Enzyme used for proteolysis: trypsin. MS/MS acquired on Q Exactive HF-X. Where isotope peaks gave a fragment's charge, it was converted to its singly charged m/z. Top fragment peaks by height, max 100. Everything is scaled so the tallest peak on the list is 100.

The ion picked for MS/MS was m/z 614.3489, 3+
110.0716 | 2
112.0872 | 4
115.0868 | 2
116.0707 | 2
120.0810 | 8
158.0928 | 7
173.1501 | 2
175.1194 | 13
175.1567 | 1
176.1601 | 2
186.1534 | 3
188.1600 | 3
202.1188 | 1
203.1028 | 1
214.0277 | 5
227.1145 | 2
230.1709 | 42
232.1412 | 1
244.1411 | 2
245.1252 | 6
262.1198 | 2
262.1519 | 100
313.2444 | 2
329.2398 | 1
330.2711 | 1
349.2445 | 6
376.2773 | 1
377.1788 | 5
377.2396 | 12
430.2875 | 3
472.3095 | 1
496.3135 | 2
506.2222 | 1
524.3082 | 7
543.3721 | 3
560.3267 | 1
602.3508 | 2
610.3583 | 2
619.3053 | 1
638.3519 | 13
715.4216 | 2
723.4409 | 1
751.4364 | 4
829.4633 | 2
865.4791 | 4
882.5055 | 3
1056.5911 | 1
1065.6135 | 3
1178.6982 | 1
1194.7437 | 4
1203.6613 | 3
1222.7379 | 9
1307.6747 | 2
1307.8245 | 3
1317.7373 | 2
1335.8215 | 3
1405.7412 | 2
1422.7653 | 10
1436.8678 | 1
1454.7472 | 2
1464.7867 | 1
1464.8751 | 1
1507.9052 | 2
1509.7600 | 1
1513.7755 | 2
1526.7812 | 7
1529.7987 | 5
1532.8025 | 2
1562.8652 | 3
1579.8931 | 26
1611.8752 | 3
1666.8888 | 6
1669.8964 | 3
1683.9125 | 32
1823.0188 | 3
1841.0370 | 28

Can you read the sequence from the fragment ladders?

For precursor m/z 614.3489 and charge 3+: neutral mass 1840.025 Da.

y ladder (C-terminus first), start = water + proton (19.018):
y1 175.1194: +156.1016 = R
y2 262.1519: +87.0325 = S
y3 377.1788: +115.0269 = D
y4 506.2222: +129.0434 = E
y5 619.3053: +113.0831 = L/I
y? 1317.7373: +698.4320 = unidentified residues
Last y -> MH+ (whole peptide): 523.29 = tentatively F + F, after taking off the terminal +229.16

Starting from a proton (1.007), the b series reads from the N-terminus:
b1 377.2396: +376.2323 = F with the terminal +229.16
b2 524.3082: +147.0686 = F
b3 638.3519: +114.0437 = N
b4 751.4364: +113.0845 = L/I
b5 865.4791: +114.0427 = N
b6 1222.7379: +357.2588 = K(+229.16)
b7 1335.8215: +113.0836 = L/I
b8 1464.8751: +129.0536 = E
b9 1579.8931: +115.0180 = D
Taking water and the last b ion from MH+ leaves 243.13 = perhaps R + S (order unknown)

The matched peptide reads [TMT6plex]-FFNLNK[TMT6plex]LEDSR and has a calculated mass of 1840.025 Da. Telling L from I takes more than these masses.

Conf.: confident, 99%
Annotation:
112.0872	Imm-R-NH3
120.0810	Imm-F
158.0928	y1-NH3
175.1194	y1
230.1709	tag ion
244.1411	y2-H2O
245.1252	y2-NH3
262.1198	internal FN
262.1519	y2
349.2445	a1
377.1788	y3
377.2396	b1
472.3095	internal NK[TMT6plex]
496.3135	a2
506.2222	y4
524.3082	b2
602.3508	y8^2
610.3583	a3
619.3053	y5
638.3519	b3
715.4216	internal K[TMT6plex]LED
723.4409	a4
751.4364	b4
865.4791	b5
1194.7437	a6
1222.7379	b6
1307.8245	a7
1317.7373	y9
1335.8215	b7
1436.8678	a8
1464.8751	b8
1562.8652	b9-NH3
1579.8931	b9
1841.0370	p